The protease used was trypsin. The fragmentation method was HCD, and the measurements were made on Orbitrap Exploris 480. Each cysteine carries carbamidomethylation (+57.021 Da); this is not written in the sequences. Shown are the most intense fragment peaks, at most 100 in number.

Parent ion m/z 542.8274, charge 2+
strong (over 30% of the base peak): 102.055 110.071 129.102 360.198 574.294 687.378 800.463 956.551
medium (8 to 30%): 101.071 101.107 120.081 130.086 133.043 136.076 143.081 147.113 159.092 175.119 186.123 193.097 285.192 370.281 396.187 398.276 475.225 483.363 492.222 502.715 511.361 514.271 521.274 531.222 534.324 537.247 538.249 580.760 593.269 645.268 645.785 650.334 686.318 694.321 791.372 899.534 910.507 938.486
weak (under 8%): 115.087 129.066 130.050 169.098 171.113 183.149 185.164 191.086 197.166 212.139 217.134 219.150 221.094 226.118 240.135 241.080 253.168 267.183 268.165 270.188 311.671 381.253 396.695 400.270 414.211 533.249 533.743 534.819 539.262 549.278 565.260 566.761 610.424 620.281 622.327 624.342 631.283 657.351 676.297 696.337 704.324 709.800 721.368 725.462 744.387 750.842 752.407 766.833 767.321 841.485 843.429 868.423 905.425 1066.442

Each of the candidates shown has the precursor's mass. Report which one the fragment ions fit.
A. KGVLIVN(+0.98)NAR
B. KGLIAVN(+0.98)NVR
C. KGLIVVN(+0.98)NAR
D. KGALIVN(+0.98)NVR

Choice A, KGVLIVN(+0.98)NAR. Count of matched b and y ions: 14 for A, 4 for B, 10 for C and 4 for D.

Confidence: 99%
Fragment ions: y1 at 175.119; y3 at 360.198; y4 at 475.225; y5 at 574.294; y6 at 687.378; y7 at 800.463; y8 at 899.534; y9 at 956.551; b2 at 186.123; b3 at 285.192; b4 at 398.276; b5 at 511.361; b6 at 610.424; b7 at 725.462; b2-NH3 at 169.098; b3-H2O at 267.183; b3-NH3 at 268.165; b4-NH3 at 381.253; a1 at 101.107; a4 at 370.281; a5 at 483.363